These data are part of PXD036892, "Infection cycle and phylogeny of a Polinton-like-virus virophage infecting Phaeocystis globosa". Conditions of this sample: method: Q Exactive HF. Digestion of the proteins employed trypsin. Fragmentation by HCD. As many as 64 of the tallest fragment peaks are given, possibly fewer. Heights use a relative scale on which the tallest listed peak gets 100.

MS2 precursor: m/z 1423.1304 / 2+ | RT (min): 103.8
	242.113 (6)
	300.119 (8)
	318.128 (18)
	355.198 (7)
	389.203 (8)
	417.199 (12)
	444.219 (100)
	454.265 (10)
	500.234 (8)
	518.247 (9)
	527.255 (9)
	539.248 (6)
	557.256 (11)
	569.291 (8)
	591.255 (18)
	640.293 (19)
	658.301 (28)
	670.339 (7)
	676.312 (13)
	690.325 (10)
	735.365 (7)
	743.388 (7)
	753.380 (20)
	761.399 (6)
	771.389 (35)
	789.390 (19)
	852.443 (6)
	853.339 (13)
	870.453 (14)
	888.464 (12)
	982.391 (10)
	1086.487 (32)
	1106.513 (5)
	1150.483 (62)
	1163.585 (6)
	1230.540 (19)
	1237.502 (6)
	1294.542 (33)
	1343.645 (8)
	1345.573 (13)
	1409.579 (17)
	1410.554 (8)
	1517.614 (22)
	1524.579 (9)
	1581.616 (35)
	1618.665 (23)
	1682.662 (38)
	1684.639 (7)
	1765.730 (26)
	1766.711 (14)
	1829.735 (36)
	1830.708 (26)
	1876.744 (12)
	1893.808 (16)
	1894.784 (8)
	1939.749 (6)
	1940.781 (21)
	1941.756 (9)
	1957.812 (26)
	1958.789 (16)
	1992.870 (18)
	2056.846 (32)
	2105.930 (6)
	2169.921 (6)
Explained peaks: 444.219 y4, 1150.483 y10, 1682.662 y16, 1829.735 y17, 771.389 b8-H2O, 1581.616 y15, 1294.542 y12, 2056.846 y19, 1086.487 y10-CH4SO, 658.301 b7-H2O, 1765.730 y17-CH4SO, 1957.812 y18, 1618.665 y16-CH4SO, 1517.614 y15-CH4SO, 1940.781 y18-NH3, 1230.540 y12-CH4SO, 789.390 b8, 318.128 b3, 591.255 y5, 1992.870 b20, 1409.579 y13, 870.453 b9-H2O, 676.312 b7, 853.339 y7, 1345.573 y13-CH4SO, 417.199 b4, 888.464 b9, 557.256 b6-H2O, 690.325 y6, 982.391 y8, 1524.579 y14, 518.247 b5, 527.255 y5-CH4SO, 500.234 b5-H2O, 300.119 b3-H2O, 389.203 a4, 242.113 internal GSP, 1237.502 y11, 1939.749 y18-H2O, 1163.585 b11, 761.399 a8, 2105.930 y20-CH4SO, 2169.921 y20
Sequence: TTDVTGTIVQFTGDDGSPAEM[Dioxidation]VM[Oxidation]PGDR, strong
Modified residues: dioxidation on M21 and oxidation on M23 | Elemental formula: C116H185N31O48S2 | Bond coverage: 19 of 26